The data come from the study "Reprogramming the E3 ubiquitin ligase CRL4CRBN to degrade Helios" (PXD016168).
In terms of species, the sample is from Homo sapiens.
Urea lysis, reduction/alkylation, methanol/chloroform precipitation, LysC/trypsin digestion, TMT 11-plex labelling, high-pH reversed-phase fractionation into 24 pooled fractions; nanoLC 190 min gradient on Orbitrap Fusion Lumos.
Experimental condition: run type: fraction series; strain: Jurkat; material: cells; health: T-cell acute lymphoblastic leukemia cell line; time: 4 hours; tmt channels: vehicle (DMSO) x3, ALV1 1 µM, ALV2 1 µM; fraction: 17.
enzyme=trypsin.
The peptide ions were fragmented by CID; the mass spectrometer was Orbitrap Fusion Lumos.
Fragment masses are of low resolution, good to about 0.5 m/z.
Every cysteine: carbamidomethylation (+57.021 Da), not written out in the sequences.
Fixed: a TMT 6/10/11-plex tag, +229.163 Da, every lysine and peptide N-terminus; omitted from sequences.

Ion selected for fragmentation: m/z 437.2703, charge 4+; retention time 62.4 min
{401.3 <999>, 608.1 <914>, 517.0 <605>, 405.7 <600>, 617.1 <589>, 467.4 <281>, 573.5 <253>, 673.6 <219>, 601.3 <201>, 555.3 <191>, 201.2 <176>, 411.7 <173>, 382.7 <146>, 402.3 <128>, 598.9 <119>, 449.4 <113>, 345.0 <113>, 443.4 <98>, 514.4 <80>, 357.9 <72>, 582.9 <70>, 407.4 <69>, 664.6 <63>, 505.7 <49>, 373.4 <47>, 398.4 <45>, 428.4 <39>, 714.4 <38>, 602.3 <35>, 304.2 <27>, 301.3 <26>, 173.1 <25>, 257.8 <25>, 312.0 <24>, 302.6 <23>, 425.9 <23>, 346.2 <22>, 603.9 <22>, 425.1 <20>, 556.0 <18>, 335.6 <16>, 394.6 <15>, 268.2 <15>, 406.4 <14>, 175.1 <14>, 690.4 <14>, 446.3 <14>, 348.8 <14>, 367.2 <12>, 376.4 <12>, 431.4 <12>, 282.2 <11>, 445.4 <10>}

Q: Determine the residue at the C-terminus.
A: Arginine, written R.

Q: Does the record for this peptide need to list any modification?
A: Nope.

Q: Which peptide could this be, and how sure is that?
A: RPLHTVVLSLPER
Match confidence: 99%

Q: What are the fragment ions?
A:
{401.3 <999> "y3", 608.1 <914> "b9-18^2", 517.0 <605> "b7^2", 405.7 <600> "?", 617.1 <589> "b9^2", 467.4 <281> "b6^2", 573.5 <253> "b8^2", 673.6 <219> "b10^2", 601.3 <201> "y5", 555.3 <191> "?", 201.2 <176> "y3^2", 411.7 <173> "b9^3", 382.7 <146> "b8^3", 402.3 <128> "y3 isotope", 598.9 <119> "?", 449.4 <113> "b10^3", 345.0 <113> "b7^3", 443.4 <98> "?", 514.4 <80> "y4", 357.9 <72> "y6^2", 582.9 <70> "?", 407.4 <69> "y7^2", 664.6 <63> "?", 505.7 <49> "?", 373.4 <47> "?", 398.4 <45> "?", 428.4 <39> "?", 714.4 <38> "y6", 602.3 <35> "y5 isotope", 304.2 <27> "y2", 301.3 <26> "y5^2", 173.1 <25> "?", 257.8 <25> "y4^2", 312.0 <24> "?", 302.6 <23> "?", 425.9 <23> "?", 346.2 <22> "?", 603.9 <22> "?", 425.1 <20> "?", 556.0 <18> "?", 335.6 <16> "?", 394.6 <15> "?", 268.2 <15> "?", 406.4 <14> "?", 175.1 <14> "?", 690.4 <14> "?", 446.3 <14> "?", 348.8 <14> "?", 367.2 <12> "?", 376.4 <12> "?", 431.4 <12> "?", 282.2 <11> "?", 445.4 <10> "?"}

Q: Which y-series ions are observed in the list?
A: y2, y3, y4, y5, y6 and y7.